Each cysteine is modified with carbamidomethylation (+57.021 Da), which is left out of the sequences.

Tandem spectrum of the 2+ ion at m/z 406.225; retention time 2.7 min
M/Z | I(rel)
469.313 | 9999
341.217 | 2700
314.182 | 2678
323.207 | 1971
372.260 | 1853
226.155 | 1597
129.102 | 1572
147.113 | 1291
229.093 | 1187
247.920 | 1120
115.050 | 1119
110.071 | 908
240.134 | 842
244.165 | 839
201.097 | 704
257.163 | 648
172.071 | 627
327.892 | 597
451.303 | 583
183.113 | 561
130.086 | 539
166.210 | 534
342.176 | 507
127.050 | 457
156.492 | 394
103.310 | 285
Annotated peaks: y3 = 372.26; y2-H2O = 226.16; y1-H2O = 129.10; y1 = 147.11; b2 = 229.09; y2 = 244.17; a2 = 201.10; y1-NH3 = 130.09
Proposed sequence: NNPNKPK
Confidence in the match: highly likely, 90%
PTMs: none
Elemental formula: C34H58N12O11
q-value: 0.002
Observed mass: 810.435 Da
Order not shown by the fragments: P3-N4

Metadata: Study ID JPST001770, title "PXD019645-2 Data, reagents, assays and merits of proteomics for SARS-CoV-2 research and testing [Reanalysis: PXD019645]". Peptides were produced with trypsin as the protease. Spectra from Orbitrap Fusion Lumos.